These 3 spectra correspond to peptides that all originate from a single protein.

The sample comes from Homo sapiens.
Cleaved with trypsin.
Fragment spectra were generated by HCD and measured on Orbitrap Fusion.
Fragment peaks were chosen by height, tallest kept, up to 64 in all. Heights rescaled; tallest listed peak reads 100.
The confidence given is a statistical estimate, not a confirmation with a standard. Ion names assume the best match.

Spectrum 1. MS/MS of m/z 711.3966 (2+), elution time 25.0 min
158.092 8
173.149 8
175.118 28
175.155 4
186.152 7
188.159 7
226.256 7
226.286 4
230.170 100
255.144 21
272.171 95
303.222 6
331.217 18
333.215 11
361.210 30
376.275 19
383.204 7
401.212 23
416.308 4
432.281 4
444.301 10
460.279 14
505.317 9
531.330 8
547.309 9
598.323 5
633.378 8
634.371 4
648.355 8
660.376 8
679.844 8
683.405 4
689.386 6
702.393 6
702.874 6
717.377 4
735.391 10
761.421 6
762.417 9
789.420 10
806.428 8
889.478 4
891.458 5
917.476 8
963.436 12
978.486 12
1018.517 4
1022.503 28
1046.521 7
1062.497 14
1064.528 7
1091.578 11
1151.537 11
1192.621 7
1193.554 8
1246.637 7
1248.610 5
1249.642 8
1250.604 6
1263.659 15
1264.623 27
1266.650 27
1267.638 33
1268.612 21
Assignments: {"y_1 +K[+229.1629]": 376.28, "y_2 +E": 505.32, "y_3 +Q": 633.38, "y_4 +E": 762.42, "y_5 +E": 891.46, "y_6 +S": 978.49, "y_7 +L": 1091.58, "b_1 +[+229.1629]-T": 331.22, "b_2 +L": 444.30, "b_3 +S": 531.33, "b_4 +E": 660.38, "b_5 +E": 789.42, "b_6 +Q": 917.48, "b_7 +E": 1046.52, "a_1": 303.22, "a_2": 416.31, "a_5": 761.42, "a_6": 889.48, "precursor-H2O++": 702.39, "cleaved tag": 230.17}
Assignment: [+229.1629]-TLSEEQEK[+229.1629]
Reliability: 99%
Close rivals: n/a

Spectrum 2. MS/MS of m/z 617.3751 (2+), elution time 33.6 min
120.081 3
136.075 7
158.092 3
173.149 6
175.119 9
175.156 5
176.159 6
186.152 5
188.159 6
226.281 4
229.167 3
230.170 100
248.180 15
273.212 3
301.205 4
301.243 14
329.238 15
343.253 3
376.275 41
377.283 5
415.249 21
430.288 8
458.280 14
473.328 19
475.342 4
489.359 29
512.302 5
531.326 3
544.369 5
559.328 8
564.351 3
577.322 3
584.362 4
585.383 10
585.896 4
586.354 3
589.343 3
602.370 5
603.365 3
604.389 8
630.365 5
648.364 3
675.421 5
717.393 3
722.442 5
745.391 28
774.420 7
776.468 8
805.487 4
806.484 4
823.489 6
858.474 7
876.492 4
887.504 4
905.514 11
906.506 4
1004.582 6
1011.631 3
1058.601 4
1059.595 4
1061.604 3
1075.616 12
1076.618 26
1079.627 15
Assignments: {"y_1 +K[+229.1629]": 376.28, "y_2 +L": 489.36, "y_3 +D": 604.39, "y_4 +A": 675.42, "y_5 +T": 776.47, "y_6 +E": 905.51, "b_1 +[+229.1629]-V": 329.24, "b_2 +E": 458.28, "b_3 +T": 559.33, "b_4 +A": 630.37, "b_5 +D": 745.39, "b_6 +L": 858.47, "y_6-H2O": 887.50, "a_1": 301.24, "a_2": 430.29, "a_4": 602.37, "a_5": 717.39, "cleaved tag": 230.17}
Assignment: [+229.1629]-VETADLK[+229.1629]
Reliability: 98%
Close rivals: n/a

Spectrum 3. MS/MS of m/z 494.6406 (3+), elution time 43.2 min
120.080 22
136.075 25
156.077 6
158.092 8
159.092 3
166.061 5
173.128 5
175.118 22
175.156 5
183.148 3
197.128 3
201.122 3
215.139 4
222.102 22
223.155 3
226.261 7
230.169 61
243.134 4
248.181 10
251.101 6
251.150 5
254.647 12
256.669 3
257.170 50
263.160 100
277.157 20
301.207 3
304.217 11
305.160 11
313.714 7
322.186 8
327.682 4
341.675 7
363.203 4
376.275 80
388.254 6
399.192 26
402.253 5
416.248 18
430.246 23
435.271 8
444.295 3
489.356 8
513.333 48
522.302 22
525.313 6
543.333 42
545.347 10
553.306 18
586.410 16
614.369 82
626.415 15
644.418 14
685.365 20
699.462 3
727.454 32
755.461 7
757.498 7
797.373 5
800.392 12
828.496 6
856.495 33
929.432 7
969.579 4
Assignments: {"y_1 +K[+229.1629]": 376.28, "y_2 +H": 513.33, "y_2++": 257.17, "y_3 +L": 626.42, "y_3++": 313.71, "y_4 +E": 755.46, "b_1 +[+229.1629]-A": 301.21, "b_2 +E": 430.25, "b_3 +L": 543.33, "b_4 +A": 614.37, "b_5 +L": 727.45, "b_6 +E": 856.50, "b_7 +L": 969.58, "a_2": 402.25, "a_5": 699.46, "a_6": 828.50, "int(EL-CO)": 215.14, "int(LH-CO)": 223.16, "int(EL)": 243.13, "int(LH)": 251.15, "cleaved tag": 230.17}
Assignment: [+229.1629]-AELALELHK[+229.1629]
Reliability: 99%
Close rivals: n/a

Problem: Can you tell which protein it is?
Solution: Pericentrin (PCNT, O95613).